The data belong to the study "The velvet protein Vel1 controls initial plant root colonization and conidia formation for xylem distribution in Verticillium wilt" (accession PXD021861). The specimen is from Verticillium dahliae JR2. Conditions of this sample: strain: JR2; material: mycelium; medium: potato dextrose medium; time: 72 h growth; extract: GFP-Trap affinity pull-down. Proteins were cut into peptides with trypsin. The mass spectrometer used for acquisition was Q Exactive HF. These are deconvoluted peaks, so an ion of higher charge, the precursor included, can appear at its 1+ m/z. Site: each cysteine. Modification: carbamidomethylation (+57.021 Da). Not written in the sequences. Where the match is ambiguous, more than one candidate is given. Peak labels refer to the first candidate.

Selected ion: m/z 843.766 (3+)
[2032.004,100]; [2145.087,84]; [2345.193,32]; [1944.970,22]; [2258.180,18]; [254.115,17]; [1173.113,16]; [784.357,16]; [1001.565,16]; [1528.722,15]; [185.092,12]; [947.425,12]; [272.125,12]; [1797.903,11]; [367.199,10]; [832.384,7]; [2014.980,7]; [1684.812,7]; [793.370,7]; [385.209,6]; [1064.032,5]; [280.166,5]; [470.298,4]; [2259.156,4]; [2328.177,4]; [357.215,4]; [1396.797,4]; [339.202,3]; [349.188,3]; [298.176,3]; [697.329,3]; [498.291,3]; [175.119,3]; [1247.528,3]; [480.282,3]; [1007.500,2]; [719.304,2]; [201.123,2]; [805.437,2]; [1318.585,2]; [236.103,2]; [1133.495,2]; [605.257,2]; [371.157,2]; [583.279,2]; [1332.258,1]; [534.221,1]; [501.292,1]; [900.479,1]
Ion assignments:
| m/z | ion |
|---|---|
| 175.119 | y1 +R |
| 583.279 | y5 |
| 697.329 | y6 +N |
| 784.357 | y7 +S |
| 947.425 | y8 +Y |
| 1133.495 | y9 +W |
| 1247.528 | y10 +N |
| 1318.585 | y11 +A |
| 1528.722 | y13 +PL |
| 1684.812 | y14 +R |
| 1797.903 | y15 +L |
| 1944.970 | y16 +F |
| 2032.004 | y17 +S |
| 2145.087 | y18 +L |
| 2258.180 | y19 +L |
| 2345.193 | y20 +S |
| 1173.113 | y20(2+) |
| 185.092 | b2 +SP |
| 272.125 | b3 +S |
| 385.209 | b4 +L |
| 498.291 | b5 +L |
| 1001.565 | b9 |
| 501.292 | b9(2+) |
| 1396.797 | b13 |
| 2014.980 | y17-NH3 |
| 1007.500 | y17-H2O(2+) |
| 1064.032 | y18-H2O(2+) |
| 2328.177 | y20-NH3 |
| 254.115 | b3-H2O |
| 367.199 | b4-H2O |
| 480.282 | b5-H2O |
| 357.215 | a4 |
| 470.298 | a5 |
| 201.123 | SL internal |
| 280.166 | PSL-H2O internal |
| 298.176 | PSL internal |
Best match: SPSLLSFLRPLANWYSNTSGYR (very strong)
Modifications: none; Monoisotopic mass: 2528.2812 Da; Backbone bonds with an ion: 16 of 21; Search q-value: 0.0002; Protein's organism: Verticillium dahliae